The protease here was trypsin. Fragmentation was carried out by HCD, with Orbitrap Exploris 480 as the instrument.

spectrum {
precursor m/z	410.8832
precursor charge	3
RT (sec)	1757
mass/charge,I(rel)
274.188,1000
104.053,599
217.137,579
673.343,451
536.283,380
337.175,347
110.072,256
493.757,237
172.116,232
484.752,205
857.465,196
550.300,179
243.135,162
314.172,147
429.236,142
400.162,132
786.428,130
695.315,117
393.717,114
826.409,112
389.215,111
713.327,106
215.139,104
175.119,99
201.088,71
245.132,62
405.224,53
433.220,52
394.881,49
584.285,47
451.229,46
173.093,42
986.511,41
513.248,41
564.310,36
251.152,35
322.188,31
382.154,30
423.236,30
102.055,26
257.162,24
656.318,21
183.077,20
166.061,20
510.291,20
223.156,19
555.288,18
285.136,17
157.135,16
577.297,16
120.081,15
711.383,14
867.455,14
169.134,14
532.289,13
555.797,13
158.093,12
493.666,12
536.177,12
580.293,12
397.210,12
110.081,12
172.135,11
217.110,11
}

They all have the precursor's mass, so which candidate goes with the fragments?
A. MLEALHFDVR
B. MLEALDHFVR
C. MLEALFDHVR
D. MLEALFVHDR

(A)
Matches among the b and y ions: 14 for A, 12 for B, 12 for C and 11 for D.

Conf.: secure
Peak assignments: Imm-E (102.055); Imm-M (104.053); Imm-H (110.072); Imm-F (120.081); y1-NH3 (158.093); int(EA-CO) (173.093); y1 (175.119); int(EA-H2O) (183.077); int(EA) (201.088); int(LE-CO) (215.139); a2 (217.137); int(LH-CO) (223.156); int(LE) (243.135); b2 (245.132); int(LH) (251.152); y2-NH3 (257.162); y2 (274.188); int(HF) (285.136); int(LEA) (314.172); int(ALH) (322.188); y5 2+ (337.175); y3 (389.215); y6 2+ (393.717); int(HFD) (400.162); y7 2+ (429.236); int(EALH) (451.229); y8-H2O 2+ (484.752); y8 2+ (493.757); int(LHFD) (513.248); y4 (536.283); y9 2+ (550.300); y5-NH3 (656.318); y5 (673.343); y6 (786.428); y7 (857.465); y8 (986.511)